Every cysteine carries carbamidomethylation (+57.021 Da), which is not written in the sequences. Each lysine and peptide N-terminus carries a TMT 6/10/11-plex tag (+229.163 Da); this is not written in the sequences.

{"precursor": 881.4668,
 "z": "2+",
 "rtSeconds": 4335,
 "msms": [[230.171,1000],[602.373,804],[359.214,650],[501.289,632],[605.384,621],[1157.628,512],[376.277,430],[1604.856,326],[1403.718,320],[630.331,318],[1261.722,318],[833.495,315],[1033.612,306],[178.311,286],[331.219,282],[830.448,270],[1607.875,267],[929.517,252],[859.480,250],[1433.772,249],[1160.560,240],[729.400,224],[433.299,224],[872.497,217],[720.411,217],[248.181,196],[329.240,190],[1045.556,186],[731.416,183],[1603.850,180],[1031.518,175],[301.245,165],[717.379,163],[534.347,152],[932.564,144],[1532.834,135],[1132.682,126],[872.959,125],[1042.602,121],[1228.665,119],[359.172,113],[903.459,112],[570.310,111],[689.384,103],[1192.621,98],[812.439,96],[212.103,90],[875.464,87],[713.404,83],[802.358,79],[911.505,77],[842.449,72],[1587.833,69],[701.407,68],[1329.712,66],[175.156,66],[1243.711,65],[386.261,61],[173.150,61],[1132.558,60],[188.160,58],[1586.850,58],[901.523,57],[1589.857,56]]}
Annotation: 376.277 y1, 602.373 y3, 731.416 y4, 859.480 y5, 1045.556 y6, 1192.621 y7, 1403.718 y9, 359.214 b1, 570.310 b3, 717.379 b4, 903.459 b5, 1031.518 b6, 1160.560 b7, 713.404 y4-H2O, 842.449 y5-NH3, 331.219 a1, 689.384 a4, 875.464 a5, 1132.558 a7, 872.959 parent-NH3²⁺, 359.172 internal PNF, 802.358 internal PNFWQE, 230.171 cleaved tag
Rank 1: EPNFWQEPEK
Match probability: 0.99
PTMs: only the fixed ones | Chemical formula: C76[13C]8H122N16[15N]2O23 | Bonds covered: 7 of 9 | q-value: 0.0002 | Order taken from the database: P2-N3, P8-E9
Probably co-isolated: VGDEVTVLDATGK/2 at m/z 881.51, with 386.261 b2, 433.299 y2, 501.289 b3, 534.347 y3, 605.384 y4, 630.331 b4, 720.411 y5, 729.400 b5, 830.448 b6, 833.495 y6, 929.517 b7, 932.564 y7, 1033.612 y8, 1042.602 b8, 1132.682 y9, 1157.628 b9, 1228.665 b10, 1261.722 y10, 1329.712 b11, 1433.772 y12

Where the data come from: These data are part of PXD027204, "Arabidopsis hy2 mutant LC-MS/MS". Organism of origin: Arabidopsis thaliana. Recorded for this sample: strain: Col-4; material: seedlings; genotype: wild type; medium: half-strength Murashige and Skoog, 1% sucrose, agar; fraction: 5. Digestion: trypsin. The instrument was Orbitrap Fusion Lumos, and the fragmentation method was HCD.